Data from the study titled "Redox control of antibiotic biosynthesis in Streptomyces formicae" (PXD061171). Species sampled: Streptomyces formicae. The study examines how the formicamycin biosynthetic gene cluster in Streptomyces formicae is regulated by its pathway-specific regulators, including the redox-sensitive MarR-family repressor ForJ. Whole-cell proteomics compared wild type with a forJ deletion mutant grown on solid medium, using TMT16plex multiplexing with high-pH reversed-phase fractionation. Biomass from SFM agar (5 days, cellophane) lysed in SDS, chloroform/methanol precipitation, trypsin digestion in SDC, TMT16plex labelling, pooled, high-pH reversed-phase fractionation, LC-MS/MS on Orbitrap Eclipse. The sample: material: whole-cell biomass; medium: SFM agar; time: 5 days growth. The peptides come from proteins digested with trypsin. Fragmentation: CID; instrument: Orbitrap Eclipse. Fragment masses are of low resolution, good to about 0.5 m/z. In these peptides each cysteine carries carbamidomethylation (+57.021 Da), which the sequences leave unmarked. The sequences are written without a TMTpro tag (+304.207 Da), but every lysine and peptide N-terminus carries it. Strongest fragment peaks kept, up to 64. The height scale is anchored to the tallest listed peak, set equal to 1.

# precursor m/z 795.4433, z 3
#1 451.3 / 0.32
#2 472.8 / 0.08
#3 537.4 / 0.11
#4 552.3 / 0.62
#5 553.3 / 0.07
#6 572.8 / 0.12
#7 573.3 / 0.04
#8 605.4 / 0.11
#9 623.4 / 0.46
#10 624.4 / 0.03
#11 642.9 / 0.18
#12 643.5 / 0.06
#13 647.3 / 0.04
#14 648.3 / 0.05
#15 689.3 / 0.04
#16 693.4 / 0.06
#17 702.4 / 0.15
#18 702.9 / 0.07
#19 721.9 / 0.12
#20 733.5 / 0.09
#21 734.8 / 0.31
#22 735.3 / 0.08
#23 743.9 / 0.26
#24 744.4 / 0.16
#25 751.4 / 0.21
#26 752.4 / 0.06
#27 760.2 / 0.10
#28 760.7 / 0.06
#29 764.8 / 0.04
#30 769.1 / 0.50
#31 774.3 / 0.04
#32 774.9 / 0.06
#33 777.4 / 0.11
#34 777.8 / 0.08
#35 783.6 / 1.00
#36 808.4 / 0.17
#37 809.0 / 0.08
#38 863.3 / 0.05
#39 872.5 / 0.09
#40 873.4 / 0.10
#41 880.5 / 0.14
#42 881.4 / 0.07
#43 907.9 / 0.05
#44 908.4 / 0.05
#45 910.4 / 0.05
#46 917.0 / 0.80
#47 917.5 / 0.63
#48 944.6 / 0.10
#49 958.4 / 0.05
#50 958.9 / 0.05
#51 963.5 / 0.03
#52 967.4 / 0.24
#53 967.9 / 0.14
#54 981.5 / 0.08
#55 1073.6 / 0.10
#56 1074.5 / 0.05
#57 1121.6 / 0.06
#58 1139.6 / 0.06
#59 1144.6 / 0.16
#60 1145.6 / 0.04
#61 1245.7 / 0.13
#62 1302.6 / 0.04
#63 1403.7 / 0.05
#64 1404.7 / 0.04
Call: NLDLLAEATGTTEQATK
Match confidence: secure, 99%
Molecular formula: C90[13C]14H176N22[15N]4O36; Theoretical neutral mass: 2383.3092 Da; Bond coverage: 12 of 16; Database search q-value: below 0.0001; Source protein: Ferric hydroxamate ABC transporter, periplasmic substrate binding protein FhuD (KY5_0692c, A0A291Q1U5); Residues: 159-175; Species: Streptomyces formicae; Measured neutral mass: 2383.308 Da
Peak identities: 451.3 (y1), 552.3 (y2), 751.4 (y4), 880.5 (y5), 981.5 (y6), 1139.6 (y8), 647.3 (b3), 873.4 (b5), 944.6 (b6), 1073.6 (b7), 537.4 (b7++), 1144.6 (b8), 572.8 (b8++), 1245.7 (b9), 1302.6 (b10), 1403.7 (b11), 702.4 (b11++), 917.0 (b15++), 967.4 (b16++), 605.4 (y3-H2O), 733.5 (y4-H2O), 963.5 (y6-H2O), 1121.6 (y8-H2O), 642.9 (b10-H2O++), 693.4 (b11-H2O++), 743.9 (b12-H2O++), 808.4 (b13-H2O++), 872.5 (b14-H2O++), 623.4 (y3 or b9++), 553.3 (y2 M+1), 752.4 (y4 M+1), 1074.5 (b7 M+1), 1145.6 (b8 M+1), 1404.7 (b11 M+1)